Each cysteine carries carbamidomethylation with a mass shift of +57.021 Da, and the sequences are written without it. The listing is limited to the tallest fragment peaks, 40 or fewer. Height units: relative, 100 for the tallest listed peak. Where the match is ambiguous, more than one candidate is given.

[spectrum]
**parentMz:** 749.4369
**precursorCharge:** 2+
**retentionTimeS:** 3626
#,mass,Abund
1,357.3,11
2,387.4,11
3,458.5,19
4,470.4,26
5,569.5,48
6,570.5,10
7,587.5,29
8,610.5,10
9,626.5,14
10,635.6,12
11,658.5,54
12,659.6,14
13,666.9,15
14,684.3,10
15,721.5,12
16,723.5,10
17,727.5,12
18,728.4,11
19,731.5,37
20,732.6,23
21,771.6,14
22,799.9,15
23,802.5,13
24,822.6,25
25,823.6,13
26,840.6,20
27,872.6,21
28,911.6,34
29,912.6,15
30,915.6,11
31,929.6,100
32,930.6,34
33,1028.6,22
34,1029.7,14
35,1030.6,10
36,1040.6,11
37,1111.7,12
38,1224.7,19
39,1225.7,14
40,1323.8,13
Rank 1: DLQLVGTLAEALVR
Match confidence: very high, 99%
Modifications: none | Monoisotopic mass: 1496.8562 Da | Precursor error: +2.0 ppm | Bonds covered: 12 of 13 | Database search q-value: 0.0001 | Protein's organism: Chlamydomonas reinhardtii | Observed mass: 1496.859 Da | Order not fixed by the main ion series: D1-L2
Peaks accounted for:
357.3 b3+
387.4 y3+
458.5 y4+
470.4 b4+
569.5 b5+
570.5 b5+ 13C
587.5 y5+
626.5 b6+
635.6 y12++
658.5 y6+
659.6 y6+ 13C
727.5 b7+
771.6 y7+
822.6 b8-H2O+
840.6 b8+
872.6 y8+
911.6 b9+
912.6 b9+ 13C
929.6 y9+
930.6 y9+ 13C
1028.6 y10+
1029.7 y10+ 13C
1040.6 b10+
1111.7 b11+
1224.7 b12+
1225.7 b12+ 13C
1323.8 b13+

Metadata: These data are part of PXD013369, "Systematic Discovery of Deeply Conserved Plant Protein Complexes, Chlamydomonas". Organism of origin: Chlamydomonas reinhardtii. Proteins were cut into peptides with trypsin. Spectra were acquired by CID fragmentation. Fragment tolerance: 0.5 m/z.